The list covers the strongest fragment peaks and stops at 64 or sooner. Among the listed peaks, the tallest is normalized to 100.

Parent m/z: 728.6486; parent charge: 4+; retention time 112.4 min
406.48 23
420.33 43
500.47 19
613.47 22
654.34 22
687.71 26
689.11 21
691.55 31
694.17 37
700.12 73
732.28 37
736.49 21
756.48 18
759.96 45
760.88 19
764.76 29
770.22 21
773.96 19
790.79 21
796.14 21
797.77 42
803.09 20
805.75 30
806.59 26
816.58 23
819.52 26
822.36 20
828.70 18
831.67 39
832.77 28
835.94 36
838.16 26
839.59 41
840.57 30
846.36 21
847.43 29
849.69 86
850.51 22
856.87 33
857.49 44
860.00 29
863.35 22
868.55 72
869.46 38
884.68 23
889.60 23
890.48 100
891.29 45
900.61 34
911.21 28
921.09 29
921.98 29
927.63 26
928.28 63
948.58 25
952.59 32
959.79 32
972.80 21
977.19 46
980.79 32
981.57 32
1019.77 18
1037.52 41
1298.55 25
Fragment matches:
ion	m/z
y7	732.28
y8 +V	831.67
y9 +K	959.79
y14^2	770.22
y17^2 +GGM[Oxidation]	900.61
y18^2 +C[Carbamidomethyl]	980.79
y18^3	654.34
y19^2 +I	1037.52
y22^3 +RLI	819.52
y23^3 +N	857.49
y24^3 +V	890.48
b5	613.47
b7 +LI	839.59
b7^2	420.33
b8 +I	952.59
b12^2	687.71
b15^2 +AFT	847.43
b17^2 +FL	977.19
b23^2	1298.55
b15-18^2	838.16
b22^3 or b7-17	822.36
Best candidate: DKVNRLIIC[Carbamidomethyl]GGM[Oxidation]AFTFLKVLNGMKIG
Confidence in the match: firm, 98%
Mods: carbamidomethylation on C9 and oxidation on M12 | Molecular formula: C130H219N35O34S3 | Calculated mass: 2910.5646 Da | Matched intensity: 36% | Cleavages seen: 13 of 25 | Protein: Phosphoglycerate kinase (pgk1, O60101) | Position in protein: 226-251 | Protein's organism: Schizosaccharomyces pombe | Order taken from the database: D1-K2, G10-M12, A13-T15, F16-L17, L20-M23, K24-G26

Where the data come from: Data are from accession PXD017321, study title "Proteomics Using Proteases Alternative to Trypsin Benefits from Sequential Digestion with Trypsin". The biological material was derived from Schizosaccharomyces pombe OY26. Conditions of this sample: strain: oy26; material: whole cell lysate; extract: in-gel digest with AspN. The proteins underwent Asp-N digestion. The fragmentation method was CID, and the measurements were made on LTQ Orbitrap Elite. Fragment tolerance: 0.5 m/z.